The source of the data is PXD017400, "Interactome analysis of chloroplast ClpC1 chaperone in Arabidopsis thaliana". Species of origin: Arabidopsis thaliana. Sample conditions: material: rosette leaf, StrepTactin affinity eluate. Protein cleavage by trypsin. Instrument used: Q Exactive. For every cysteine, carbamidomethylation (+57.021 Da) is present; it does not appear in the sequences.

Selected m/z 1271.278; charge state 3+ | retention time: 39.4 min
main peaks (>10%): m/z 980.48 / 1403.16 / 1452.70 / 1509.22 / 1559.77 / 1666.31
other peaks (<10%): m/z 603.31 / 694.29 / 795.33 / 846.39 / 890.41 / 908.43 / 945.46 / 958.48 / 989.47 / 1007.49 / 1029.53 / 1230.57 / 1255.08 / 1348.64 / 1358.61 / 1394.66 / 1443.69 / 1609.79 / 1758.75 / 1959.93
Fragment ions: y5 = 603.31 | b6 = 694.29 | b7 = 795.33 | b8-H2O = 890.41 | b8 = 908.43 | y17^2 = 980.48 | b9-H2O = 989.47 | b9 = 1007.49 | y9 = 1029.53 | y10-NH3 = 1230.57 | y11 = 1348.64 | y26-NH3^2 = 1394.66 | y26^2 = 1403.16 | y27-H2O^2 = 1443.69 | y27^2 = 1452.70 | y28^2 = 1509.22 | y29^2 = 1559.77 | y31^2 = 1666.31 | y17 = 1959.93
Assignment: FM[Oxidation]DANVTLVPSITSSSADPSGRVDTW[Dioxidation]PTLDGELER
Chance of being right: 40%
Could also be: something else, 60%